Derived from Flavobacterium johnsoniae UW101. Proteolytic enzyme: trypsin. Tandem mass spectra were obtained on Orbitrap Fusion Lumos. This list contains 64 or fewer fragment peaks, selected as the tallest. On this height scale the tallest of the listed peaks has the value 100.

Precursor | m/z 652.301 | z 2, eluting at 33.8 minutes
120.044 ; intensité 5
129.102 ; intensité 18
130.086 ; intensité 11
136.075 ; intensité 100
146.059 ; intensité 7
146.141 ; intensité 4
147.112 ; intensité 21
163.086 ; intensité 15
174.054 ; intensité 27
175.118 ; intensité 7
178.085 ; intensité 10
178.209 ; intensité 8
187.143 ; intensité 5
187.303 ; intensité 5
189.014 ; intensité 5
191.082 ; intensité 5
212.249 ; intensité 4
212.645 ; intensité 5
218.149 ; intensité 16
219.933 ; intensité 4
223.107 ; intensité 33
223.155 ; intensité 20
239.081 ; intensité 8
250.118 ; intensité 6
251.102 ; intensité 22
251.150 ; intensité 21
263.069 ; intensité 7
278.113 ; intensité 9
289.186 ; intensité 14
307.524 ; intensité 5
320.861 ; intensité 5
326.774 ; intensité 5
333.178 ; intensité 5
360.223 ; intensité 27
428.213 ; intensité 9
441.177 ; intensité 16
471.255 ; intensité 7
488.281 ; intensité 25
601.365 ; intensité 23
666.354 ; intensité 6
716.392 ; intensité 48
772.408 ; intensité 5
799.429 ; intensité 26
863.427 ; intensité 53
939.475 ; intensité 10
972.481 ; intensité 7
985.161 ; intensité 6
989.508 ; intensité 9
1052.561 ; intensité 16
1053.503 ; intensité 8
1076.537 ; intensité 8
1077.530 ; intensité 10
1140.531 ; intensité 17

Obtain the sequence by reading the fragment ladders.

Taking the precursor at m/z 652.301 with its charge of 2+, we get a neutral mass of 1302.587 Da.

y series, C-terminal residue first, counted from water plus a proton (19.018):
y1 147.112: +128.094 = K
y2 218.149: +71.037 = A
y3 289.186: +71.037 = A
y4 360.223: +71.037 = A
y5 488.281: +128.058 = Q
y6 601.365: +113.084 = L/I
y7 716.392: +115.027 = D
y8 863.427: +147.035 = M(+15.99)
y9 1053.503: +190.076 = W(+3.99)
y10 1140.531: +87.028 = S
Remainder from the last y ion to MH+: 163.06 = Y

b series, read from the N-terminus, starting from a proton (1.007):
b2 251.102: +250.095 = possibly S + Y (order not shown)
b3 441.177: +190.075 = W(+3.99)

The matched peptide is YSW[+3.9949]M[+15.9949]DIQAAAK, calculated mass 1302.591 Da. Telling L from I takes more than these masses.

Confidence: fairly high, 90%
Labelled peaks:
ion	m/z
y1-H2O	129.102
y1-NH3	130.086
imm. Y	136.075
y1	147.112
y2	218.149
a2	223.107
internal-SW[+3.9949]-CO	250.118
b2	251.102
internal-M[+15.9949]D	263.069
internal-SW[+3.9949]	278.113
y3	289.186
y4	360.223
internal-DIQA	428.213
b3	441.177
y5-NH3	471.255
y5	488.281
y6	601.365
y7	716.392
y8-CH4SO	799.429
y8	863.427
y9-CH4SO	989.508
y9	1053.503
y10-CH4SO	1076.537
y10	1140.531